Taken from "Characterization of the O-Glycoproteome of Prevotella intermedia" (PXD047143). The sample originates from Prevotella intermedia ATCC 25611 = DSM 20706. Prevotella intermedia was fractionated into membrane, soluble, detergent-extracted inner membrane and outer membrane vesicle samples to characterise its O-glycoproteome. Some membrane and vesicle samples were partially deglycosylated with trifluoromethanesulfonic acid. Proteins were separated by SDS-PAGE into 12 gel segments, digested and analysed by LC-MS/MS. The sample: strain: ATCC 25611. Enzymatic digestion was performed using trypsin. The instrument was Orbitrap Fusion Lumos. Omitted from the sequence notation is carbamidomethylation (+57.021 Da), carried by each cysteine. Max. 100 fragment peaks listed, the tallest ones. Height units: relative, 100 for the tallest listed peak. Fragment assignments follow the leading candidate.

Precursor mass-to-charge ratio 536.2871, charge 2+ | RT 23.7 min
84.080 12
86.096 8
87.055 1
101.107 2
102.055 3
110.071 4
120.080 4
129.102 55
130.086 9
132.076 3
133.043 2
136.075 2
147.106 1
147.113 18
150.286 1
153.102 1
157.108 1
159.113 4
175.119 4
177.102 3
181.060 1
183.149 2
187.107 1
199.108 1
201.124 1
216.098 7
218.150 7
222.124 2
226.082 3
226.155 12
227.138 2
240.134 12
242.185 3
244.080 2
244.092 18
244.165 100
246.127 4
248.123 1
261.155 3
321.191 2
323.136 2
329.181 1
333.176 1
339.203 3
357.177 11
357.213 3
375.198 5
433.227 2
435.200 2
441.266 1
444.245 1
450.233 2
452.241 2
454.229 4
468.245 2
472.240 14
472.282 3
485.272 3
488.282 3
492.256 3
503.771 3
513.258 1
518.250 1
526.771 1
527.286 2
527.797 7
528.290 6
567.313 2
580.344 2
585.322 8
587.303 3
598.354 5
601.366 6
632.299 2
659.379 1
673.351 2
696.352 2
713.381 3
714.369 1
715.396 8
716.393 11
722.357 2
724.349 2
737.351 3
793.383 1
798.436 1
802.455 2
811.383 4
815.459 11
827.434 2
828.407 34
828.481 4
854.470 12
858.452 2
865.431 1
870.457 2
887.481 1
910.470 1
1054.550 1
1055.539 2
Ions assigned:
147.113  y(1)+ +K
244.165  y(2)+ +P
587.303  y(5)+ +LDD
715.396  y(6)+ +K
828.481  y(7)+ +I
244.092  b(2)+ +NE
357.177  b(3)+ +I
485.272  b(4)+ +K
598.354  b(5)+ +L
713.381  b(6)+ +D
828.407  b(7)+ +D
129.102  y(1)-H2O+
130.086  y(1)-NH3+
226.155  y(2)-H2O+
227.138  y(2)-NH3+
226.082  b(2)-H2O+
468.245  b(4)-NH3+
580.344  b(5)-H2O+
696.352  b(6)-NH3+
811.383  b(7)-NH3+
454.229  b(8)-H2O++
87.055  a(1)+
216.098  a(2)+
329.181  a(3)+
527.286  parent-H2O++
242.185  IK internal
84.080  imm K-NH3
86.096  imm L/I
101.107  imm K
102.055  imm E
Possible peptides:
* NEIKLDDPK: 99%
Modified residues: none | Molecular formula: C46H78N12O17 | Precursor error: -1.1 ppm | Matched intensity: 61% | Bond coverage: 7 of 8 | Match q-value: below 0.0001 | Residues the ladder does not order: N1-E2
Probable second peptide in the scan: EKVDLINNK (2+, m/z 536.80): y(2)+ 261.155, b(3)+ 357.213, y(3)+ 375.198, b(4)+ 472.240, y(4)+ 488.282, b(5)+ 585.322, y(5)+ 601.366, y(6)+ 716.393, y(7)+ 815.459